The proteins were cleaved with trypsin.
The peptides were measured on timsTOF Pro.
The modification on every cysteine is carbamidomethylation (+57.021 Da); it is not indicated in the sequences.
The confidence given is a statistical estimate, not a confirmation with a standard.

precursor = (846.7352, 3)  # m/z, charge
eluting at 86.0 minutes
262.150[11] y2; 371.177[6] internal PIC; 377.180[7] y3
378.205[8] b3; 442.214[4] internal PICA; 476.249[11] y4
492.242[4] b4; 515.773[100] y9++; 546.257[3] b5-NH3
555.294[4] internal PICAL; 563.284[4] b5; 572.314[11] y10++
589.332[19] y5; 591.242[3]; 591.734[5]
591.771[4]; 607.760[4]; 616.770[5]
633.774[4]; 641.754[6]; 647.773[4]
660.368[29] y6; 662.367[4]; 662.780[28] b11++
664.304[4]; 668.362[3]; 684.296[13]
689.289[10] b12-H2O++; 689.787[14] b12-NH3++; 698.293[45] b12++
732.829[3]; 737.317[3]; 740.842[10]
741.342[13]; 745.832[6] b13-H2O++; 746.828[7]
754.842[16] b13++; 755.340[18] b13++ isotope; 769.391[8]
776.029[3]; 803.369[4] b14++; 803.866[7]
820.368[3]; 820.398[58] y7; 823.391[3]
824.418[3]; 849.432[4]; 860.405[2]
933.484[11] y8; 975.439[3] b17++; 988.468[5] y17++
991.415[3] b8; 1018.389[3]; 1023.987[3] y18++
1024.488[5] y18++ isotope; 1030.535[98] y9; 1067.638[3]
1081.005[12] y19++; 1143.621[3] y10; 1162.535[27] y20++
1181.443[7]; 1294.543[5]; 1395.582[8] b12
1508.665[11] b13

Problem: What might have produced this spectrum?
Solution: TLYNACMHAFDALPICALVDSR, near certain